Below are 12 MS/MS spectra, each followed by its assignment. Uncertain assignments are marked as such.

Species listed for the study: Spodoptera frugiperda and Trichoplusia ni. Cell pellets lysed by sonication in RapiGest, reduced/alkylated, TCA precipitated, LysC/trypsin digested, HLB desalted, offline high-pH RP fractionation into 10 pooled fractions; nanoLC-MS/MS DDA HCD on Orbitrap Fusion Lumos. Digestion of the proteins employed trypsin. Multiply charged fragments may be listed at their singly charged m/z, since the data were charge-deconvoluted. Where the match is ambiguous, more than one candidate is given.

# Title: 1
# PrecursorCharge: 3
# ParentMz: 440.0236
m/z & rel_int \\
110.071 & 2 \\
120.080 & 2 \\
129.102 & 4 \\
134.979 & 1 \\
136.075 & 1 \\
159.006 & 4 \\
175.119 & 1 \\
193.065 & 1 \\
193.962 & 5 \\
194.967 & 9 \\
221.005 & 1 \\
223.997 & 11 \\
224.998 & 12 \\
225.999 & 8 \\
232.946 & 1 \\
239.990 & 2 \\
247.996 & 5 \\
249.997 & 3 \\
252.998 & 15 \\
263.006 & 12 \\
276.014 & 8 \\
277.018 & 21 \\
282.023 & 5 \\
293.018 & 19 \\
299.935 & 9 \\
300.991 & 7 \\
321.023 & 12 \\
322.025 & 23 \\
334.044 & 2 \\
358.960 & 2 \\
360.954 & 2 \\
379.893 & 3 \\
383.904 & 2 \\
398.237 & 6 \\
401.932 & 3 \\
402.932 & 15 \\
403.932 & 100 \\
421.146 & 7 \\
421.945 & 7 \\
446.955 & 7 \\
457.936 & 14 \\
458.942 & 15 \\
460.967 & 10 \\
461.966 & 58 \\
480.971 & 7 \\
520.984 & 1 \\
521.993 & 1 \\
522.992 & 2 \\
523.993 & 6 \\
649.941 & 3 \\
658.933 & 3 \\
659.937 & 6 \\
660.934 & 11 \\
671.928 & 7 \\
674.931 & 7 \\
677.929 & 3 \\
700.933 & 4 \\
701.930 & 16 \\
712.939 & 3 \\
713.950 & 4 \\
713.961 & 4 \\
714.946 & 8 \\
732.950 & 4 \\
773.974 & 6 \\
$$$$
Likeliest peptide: no confident match
Observed mass: 1317.049 Da

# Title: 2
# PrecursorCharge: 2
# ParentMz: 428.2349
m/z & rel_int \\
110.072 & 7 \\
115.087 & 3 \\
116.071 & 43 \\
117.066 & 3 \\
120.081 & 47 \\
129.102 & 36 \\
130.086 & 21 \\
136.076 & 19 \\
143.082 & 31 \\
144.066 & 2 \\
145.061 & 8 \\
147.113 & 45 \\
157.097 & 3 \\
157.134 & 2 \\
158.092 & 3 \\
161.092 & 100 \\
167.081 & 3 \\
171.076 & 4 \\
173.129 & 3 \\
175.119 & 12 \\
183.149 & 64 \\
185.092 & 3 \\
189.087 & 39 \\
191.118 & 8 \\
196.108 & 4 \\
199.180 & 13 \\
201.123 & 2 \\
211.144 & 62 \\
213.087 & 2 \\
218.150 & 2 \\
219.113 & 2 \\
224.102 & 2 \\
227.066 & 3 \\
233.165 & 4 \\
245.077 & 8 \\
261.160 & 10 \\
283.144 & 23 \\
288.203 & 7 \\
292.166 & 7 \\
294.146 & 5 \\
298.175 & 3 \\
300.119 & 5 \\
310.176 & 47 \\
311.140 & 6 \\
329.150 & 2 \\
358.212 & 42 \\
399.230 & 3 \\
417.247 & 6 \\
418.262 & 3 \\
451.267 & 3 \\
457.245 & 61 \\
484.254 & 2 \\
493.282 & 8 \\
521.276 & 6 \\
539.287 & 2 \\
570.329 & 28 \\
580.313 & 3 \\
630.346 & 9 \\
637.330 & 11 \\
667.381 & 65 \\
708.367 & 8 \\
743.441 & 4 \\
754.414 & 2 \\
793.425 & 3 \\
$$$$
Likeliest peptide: TSPIFYK (prob. 98%)
Theoretical neutral mass: 854.4538 Da
Precursor mass error: +1.7 ppm
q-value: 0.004
Observed mass: 854.455 Da
Stretches of unproven order: none
Matched peaks:
- imm. F, 120.081
- y(1)-H2O, 129.102
- y(1)-NH3, 130.086
- imm. Y, 136.076
- y(1), 147.113
- int(SP-CO), 157.097
- a(2), 161.092
- int(SP-H2O), 167.081
- b(2)-H2O, 171.076
- int(PI-CO), 183.149
- int(SP), 185.092
- b(2), 189.087
- int(PI), 211.144
- int(IF-CO), 233.165
- int(IF), 261.160
- int(FY-CO), 283.144
- y(2)-H2O, 292.166
- int(SPI), 298.175
- y(2), 310.176
- int(FY), 311.140
- int(PIF), 358.212
- y(3), 457.245
- int(PIFY), 521.276
- y(4), 570.329
- y(5), 667.381
- y(6), 754.414

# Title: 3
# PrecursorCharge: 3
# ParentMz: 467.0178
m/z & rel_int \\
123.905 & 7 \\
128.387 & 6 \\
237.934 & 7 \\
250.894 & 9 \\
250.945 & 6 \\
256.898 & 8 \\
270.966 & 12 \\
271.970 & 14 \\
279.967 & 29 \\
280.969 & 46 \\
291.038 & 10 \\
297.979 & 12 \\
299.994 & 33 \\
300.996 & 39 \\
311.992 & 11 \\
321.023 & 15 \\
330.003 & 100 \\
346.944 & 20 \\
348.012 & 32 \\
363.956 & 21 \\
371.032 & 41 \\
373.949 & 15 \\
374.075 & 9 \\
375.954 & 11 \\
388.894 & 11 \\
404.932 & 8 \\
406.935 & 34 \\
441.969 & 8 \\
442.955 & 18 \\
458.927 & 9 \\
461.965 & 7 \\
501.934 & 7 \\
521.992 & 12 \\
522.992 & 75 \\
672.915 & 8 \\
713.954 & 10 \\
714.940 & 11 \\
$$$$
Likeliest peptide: unassigned
Observed mass: 1398.032 Da

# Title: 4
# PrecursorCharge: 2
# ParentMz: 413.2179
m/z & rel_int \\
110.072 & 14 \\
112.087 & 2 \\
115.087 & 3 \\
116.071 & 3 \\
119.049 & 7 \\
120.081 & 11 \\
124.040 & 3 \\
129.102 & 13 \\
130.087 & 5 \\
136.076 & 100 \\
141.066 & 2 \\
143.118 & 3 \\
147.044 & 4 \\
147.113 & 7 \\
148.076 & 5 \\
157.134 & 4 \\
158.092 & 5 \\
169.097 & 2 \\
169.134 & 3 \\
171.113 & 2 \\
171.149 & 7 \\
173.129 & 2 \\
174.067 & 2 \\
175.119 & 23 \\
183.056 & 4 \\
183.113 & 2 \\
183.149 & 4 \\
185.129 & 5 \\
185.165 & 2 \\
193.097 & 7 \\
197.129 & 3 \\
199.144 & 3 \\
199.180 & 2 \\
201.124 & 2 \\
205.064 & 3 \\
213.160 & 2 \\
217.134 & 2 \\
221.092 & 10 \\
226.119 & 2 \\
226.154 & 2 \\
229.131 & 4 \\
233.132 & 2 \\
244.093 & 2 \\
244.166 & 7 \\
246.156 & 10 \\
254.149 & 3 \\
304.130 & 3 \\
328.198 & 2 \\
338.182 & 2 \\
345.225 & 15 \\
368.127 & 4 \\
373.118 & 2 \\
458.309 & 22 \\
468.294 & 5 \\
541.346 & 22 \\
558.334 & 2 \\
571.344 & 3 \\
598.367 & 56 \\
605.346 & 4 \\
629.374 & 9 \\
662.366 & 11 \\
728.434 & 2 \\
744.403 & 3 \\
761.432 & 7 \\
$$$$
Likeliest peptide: YGM[+15.9949]LVAR (prob. 95%)
Theoretical neutral mass: 824.4215 Da
Precursor mass error: -0.3 ppm
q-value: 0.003
Observed mass: 824.421 Da
Stretches of unproven order: none
Matched peaks:
- imm. R-NH3, 112.087
- imm. Y, 136.076
- int(VA-CO), 143.118
- y(1)-NH3, 158.092
- int(VA), 171.113
- y(1), 175.119
- int(LV-CO), 185.165
- a(2), 193.097
- int(GM[+15.9949]), 205.064
- int(LV), 213.160
- b(2), 221.092
- y(2)-NH3, 229.131
- y(2), 246.156
- b(3)-CH4SO, 304.130
- y(3)-NH3, 328.198
- y(3), 345.225
- b(3), 368.127
- y(4), 458.309
- y(5)-CH4SO, 541.346
- y(6)-CH4SO, 598.367
- y(5), 605.346
- y(6), 662.366

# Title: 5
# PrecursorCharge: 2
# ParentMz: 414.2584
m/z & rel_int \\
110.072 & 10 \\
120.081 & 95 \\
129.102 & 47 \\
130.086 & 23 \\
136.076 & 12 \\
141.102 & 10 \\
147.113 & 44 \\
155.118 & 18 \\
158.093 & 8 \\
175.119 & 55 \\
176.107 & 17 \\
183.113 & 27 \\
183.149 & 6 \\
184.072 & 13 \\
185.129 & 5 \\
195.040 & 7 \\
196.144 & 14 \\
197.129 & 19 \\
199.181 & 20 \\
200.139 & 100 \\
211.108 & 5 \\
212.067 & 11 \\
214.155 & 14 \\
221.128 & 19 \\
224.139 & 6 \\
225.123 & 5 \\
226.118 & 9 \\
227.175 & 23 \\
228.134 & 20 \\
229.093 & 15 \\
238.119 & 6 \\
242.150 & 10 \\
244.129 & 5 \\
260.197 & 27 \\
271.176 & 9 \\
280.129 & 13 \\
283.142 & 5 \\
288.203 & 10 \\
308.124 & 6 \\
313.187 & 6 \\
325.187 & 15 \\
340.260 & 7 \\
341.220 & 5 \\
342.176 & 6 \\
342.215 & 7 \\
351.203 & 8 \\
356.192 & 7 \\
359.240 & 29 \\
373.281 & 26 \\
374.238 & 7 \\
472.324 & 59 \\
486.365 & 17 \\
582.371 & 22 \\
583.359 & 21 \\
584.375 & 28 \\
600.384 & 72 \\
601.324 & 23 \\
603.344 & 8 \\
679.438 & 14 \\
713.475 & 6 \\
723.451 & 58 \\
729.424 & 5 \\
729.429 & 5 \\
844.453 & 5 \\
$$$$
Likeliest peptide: NLQLAIR (prob. 45%) / NLQLALR (prob. 45%) / NIQLALR (prob. 5%)
Observed mass: 826.502 Da
Matched peaks (best match):
- y(1)-NH3, 158.093
- y(1), 175.119
- a(2), 200.139
- b(2)-NH3, 211.108
- b(2), 228.134
- y(2)-NH3, 271.176
- y(2), 288.203
- int(QLA), 313.187
- y(3)-NH3, 342.215
- b(3), 356.192
- y(3), 359.240
- y(4), 472.324
- y(5)-NH3, 583.359
- y(5), 600.384

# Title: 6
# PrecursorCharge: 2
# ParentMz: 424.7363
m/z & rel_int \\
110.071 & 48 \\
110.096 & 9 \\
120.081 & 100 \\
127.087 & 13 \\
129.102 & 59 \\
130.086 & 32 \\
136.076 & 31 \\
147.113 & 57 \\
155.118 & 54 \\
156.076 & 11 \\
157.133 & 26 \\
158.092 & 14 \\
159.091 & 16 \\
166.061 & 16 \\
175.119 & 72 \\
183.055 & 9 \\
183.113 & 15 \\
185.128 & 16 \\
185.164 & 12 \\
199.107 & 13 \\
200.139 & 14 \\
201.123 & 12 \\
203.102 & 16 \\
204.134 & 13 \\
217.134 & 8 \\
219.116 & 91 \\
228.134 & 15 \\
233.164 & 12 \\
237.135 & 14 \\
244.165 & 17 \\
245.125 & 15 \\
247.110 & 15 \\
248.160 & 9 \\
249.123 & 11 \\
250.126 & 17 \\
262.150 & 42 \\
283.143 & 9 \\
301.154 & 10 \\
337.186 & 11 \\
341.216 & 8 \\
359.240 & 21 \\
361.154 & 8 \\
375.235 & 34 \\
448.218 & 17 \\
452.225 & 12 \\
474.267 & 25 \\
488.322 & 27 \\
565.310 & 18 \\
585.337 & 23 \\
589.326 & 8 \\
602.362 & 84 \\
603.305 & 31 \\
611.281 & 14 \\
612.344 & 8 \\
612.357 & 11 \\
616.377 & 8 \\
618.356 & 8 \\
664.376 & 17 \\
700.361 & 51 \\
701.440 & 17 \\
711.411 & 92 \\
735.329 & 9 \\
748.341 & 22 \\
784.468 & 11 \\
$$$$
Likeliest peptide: M[+15.9949]VNLLSR (prob. 95%)
Theoretical neutral mass: 847.4586 Da
Precursor mass error: -0.6 ppm
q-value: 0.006
Observed mass: 847.458 Da
Stretches of unproven order: M1-V2
Matched peaks:
- y(1)-NH3, 158.092
- y(1), 175.119
- b(2)-CH4SO, 183.113
- a(2), 219.116
- y(2)-NH3, 245.125
- b(2), 247.110
- y(2), 262.150
- int(NLL), 341.216
- b(3), 361.154
- y(3), 375.235
- y(4), 488.322
- y(5)-NH3, 585.337
- y(5), 602.362

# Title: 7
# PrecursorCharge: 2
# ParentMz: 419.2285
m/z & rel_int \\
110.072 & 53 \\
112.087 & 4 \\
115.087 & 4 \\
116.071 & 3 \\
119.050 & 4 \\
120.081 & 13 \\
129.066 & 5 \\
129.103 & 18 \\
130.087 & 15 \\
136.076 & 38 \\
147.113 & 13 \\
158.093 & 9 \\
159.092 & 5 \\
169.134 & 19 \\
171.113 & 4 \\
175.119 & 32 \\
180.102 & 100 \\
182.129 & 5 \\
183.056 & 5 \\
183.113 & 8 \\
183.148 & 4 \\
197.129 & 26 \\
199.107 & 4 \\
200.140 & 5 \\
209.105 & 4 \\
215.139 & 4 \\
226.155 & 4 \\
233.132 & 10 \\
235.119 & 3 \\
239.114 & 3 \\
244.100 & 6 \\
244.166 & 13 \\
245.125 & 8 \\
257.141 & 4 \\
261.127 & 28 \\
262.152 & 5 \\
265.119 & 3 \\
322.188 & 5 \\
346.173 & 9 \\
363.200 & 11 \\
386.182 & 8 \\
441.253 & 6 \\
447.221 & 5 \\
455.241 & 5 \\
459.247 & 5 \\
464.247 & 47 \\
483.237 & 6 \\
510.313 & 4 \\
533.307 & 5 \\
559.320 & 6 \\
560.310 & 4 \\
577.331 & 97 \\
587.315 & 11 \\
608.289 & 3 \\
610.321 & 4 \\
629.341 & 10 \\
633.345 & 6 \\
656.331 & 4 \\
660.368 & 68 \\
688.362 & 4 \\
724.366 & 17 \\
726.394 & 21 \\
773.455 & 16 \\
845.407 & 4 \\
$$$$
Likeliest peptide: IM[+15.9949]ITTSR (prob. 98%)
Theoretical neutral mass: 836.4426 Da
Precursor mass error: -0.2 ppm
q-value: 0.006
Observed mass: 836.442 Da
Stretches of unproven order: none
Matched peaks:
- imm. R-NH3, 112.087
- y(1)-NH3, 158.093
- y(1), 175.119
- b(2)-CH4SO, 197.129
- a(2), 233.132
- y(2)-NH3, 245.125
- b(2), 261.127
- y(2), 262.152
- y(3)-NH3, 346.173
- y(3), 363.200
- y(4)-NH3, 447.221
- y(4), 464.247
- y(5)-H2O, 559.320
- y(5)-NH3, 560.310
- y(5), 577.331
- y(6)-CH4SO, 660.368
- y(6), 724.366

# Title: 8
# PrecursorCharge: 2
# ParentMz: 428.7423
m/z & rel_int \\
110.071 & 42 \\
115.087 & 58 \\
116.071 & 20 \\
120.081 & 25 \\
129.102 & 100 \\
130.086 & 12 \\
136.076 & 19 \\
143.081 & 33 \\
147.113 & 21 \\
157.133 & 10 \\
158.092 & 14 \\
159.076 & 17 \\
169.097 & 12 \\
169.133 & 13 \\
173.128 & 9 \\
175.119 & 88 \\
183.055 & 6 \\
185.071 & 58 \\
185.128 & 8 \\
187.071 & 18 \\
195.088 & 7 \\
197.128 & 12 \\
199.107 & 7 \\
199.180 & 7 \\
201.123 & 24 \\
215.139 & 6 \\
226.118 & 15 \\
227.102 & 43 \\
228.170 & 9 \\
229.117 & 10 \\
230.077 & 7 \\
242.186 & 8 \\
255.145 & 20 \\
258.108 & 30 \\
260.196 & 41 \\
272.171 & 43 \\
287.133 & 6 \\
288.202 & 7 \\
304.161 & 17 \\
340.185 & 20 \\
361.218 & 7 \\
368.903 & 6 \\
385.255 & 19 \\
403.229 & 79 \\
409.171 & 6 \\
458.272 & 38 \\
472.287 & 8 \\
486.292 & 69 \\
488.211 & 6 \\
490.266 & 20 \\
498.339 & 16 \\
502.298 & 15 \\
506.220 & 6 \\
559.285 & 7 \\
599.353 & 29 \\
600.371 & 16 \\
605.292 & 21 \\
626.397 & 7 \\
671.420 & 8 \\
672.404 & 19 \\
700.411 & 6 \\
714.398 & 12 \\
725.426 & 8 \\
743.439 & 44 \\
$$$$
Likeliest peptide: no confident match
Observed mass: 855.470 Da

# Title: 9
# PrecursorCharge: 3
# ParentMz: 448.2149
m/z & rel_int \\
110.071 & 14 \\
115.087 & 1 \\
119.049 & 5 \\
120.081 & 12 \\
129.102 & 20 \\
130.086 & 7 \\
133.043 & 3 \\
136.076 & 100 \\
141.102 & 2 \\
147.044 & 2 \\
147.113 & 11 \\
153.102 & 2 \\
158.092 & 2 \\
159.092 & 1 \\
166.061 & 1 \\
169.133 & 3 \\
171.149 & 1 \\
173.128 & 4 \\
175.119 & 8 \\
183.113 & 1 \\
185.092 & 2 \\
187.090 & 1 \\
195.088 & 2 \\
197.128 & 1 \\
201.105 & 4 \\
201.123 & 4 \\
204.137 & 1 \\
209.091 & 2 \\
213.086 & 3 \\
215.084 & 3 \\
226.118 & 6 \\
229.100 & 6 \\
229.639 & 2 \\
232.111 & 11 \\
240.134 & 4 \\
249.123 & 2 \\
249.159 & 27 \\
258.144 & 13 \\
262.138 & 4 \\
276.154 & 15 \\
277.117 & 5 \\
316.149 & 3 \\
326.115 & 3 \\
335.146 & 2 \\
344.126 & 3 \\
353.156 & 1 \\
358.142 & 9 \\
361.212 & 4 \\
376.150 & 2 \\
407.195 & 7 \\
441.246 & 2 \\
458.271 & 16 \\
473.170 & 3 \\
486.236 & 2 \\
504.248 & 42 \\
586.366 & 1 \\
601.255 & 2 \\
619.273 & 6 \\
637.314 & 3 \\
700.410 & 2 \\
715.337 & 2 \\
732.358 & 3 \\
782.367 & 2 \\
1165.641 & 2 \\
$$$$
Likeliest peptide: unassigned
Observed mass: 1341.623 Da

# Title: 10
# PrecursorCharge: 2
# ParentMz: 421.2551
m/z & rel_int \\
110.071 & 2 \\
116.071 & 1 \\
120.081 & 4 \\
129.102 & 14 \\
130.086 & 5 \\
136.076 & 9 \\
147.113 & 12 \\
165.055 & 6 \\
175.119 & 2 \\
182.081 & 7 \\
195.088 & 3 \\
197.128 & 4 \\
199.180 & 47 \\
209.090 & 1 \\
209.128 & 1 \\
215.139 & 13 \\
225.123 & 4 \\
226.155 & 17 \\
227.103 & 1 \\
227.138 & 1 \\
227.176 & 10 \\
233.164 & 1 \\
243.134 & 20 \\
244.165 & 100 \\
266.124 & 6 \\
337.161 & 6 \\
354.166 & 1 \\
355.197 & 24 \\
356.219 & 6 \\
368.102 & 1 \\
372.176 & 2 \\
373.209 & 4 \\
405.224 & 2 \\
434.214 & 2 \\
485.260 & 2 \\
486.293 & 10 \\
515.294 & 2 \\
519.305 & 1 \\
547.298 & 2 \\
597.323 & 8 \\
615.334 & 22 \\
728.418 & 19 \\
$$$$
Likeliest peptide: ILEIEPK (prob. 85%) / LLELEPK (prob. 15%)
Theoretical neutral mass: 840.4957 Da
Precursor mass error: -0.0 ppm
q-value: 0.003
Observed mass: 840.496 Da
Stretches of unproven order: none
Matched peaks (best match):
- y(1)-H2O, 129.102
- y(1)-NH3, 130.086
- y(1), 147.113
- a(2), 199.180
- int(EP-H2O), 209.090
- int(LE-CO), 215.139
- int(LE-H2O), 225.123
- y(2)-H2O, 226.155
- int(EP), 227.103
- y(2)-NH3, 227.138
- b(2), 227.176
- int(LE), 243.134
- y(2), 244.165
- int(EIE-H2O), 354.166
- y(3)-H2O, 355.197
- b(3), 356.219
- int(EIE), 372.176
- y(3), 373.209
- int(LEIE), 485.260
- y(4), 486.293
- y(5)-H2O, 597.323
- y(5), 615.334
- y(6), 728.418

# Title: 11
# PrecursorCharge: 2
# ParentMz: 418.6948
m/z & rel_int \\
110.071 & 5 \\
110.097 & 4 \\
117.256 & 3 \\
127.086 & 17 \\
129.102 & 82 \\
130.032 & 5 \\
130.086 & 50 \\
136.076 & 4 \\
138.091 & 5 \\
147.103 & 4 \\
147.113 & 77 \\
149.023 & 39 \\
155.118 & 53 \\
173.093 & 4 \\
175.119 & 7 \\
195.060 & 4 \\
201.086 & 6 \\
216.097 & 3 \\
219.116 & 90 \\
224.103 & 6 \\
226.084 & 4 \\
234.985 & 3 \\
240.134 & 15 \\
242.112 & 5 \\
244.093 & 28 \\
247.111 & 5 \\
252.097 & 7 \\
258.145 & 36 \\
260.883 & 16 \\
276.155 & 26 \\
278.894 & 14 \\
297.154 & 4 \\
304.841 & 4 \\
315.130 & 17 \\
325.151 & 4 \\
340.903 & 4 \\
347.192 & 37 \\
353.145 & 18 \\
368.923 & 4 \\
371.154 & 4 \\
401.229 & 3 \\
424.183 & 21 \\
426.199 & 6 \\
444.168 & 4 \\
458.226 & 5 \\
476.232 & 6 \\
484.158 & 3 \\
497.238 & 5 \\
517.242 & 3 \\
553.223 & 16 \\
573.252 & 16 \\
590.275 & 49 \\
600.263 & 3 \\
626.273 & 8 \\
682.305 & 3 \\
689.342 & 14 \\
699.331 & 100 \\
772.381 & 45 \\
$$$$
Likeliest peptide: M[+15.9949]VNEAEK (prob. 98%)
Theoretical neutral mass: 835.3746 Da
Precursor mass error: +0.6 ppm
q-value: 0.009
Observed mass: 835.375 Da
Stretches of unproven order: none
Matched peaks:
- y(1)-H2O, 129.102
- y(1)-NH3, 130.086
- y(1), 147.113
- a(2), 219.116
- b(2), 247.111
- y(2)-H2O, 258.145
- y(2), 276.155
- b(3)-CH4SO, 297.154
- int(NEA), 315.130
- y(3), 347.192
- b(4)-CH4SO, 426.199
- int(NEAE), 444.168
- y(4)-H2O, 458.226
- y(4), 476.232
- b(5)-CH4SO, 497.238
- y(5)-NH3, 573.252
- y(5), 590.275
- b(6)-CH4SO, 626.273
- y(6), 689.342

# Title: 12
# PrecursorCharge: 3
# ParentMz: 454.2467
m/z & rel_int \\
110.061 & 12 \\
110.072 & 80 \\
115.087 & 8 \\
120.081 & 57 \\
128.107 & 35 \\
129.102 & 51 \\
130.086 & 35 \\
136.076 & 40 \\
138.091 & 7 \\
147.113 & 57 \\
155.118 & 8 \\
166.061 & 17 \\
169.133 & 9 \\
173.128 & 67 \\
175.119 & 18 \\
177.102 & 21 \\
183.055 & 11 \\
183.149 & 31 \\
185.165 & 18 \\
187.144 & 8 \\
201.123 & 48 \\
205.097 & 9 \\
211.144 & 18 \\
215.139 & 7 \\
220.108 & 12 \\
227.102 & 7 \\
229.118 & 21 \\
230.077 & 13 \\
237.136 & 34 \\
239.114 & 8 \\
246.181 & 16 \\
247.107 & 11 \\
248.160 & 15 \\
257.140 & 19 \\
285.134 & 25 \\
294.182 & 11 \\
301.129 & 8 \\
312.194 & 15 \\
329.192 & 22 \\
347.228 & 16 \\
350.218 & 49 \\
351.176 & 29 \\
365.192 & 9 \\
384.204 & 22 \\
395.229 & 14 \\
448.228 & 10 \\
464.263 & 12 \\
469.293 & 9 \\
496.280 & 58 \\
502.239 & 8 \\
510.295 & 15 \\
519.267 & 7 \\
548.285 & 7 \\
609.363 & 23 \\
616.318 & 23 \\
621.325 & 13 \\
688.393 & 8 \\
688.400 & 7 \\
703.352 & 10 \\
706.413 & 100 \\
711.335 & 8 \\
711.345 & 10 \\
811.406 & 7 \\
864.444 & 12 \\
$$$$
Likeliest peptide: unidentified
Observed mass: 1359.718 Da